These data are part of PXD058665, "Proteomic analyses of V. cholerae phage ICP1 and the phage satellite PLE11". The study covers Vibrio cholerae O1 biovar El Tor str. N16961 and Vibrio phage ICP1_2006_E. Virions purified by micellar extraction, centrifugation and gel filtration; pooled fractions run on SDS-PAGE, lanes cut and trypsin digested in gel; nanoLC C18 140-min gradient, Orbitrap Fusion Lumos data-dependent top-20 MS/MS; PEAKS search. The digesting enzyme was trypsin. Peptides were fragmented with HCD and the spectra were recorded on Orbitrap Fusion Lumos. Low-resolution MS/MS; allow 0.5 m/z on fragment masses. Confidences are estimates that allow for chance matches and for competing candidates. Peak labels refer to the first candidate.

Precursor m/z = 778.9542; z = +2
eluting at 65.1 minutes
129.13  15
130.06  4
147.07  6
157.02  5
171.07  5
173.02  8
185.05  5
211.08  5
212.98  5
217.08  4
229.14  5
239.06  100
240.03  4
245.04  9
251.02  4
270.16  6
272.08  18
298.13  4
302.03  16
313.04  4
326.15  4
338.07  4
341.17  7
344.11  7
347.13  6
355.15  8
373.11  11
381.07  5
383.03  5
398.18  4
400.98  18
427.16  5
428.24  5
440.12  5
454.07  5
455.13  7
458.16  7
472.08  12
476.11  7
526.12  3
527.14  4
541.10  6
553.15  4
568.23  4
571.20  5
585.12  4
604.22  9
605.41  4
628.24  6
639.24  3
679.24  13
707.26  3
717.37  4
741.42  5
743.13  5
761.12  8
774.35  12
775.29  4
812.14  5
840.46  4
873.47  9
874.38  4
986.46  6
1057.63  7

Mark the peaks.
[(129.13, "a2 or y1-H2O"), (147.07, "y1"), (157.02, "b2"), (229.14, "y2-NH3"), (272.08, "b3"), (347.13, "y3"), (373.11, "a4"), (383.03, "b4-H2O"), (400.98, "b4"), (458.16, "y4-H2O"), (472.08, "a5"), (476.11, "y4"), (553.15, "b6-H2O"), (571.20, "b6"), (604.22, "y5"), (605.41, "y5 iso1"), (717.37, "y6"), (774.35, "y7"), (775.29, "y7 iso1"), (840.46, "b9"), (873.47, "y8"), (874.38, "y8 iso1"), (986.46, "y9"), (1057.63, "y10")]

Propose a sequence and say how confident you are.
VGDEVAIVGIKETVK (very high, 99%)

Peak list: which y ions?
y1, y3, y4, y5, y6, y7, y8, y9 and y10.

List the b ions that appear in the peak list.
b2, b3, b4, b6 and b9.

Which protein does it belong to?
Elongation factor Tu-A (tufA, Q9KV37, Vibrio cholerae), residues 239 to 253; it is shared, with other genes numbering 1.

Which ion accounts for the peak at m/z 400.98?
m/z 400.98 is assigned as b4, that is, the first 4 residues (VGDE), charge 1+.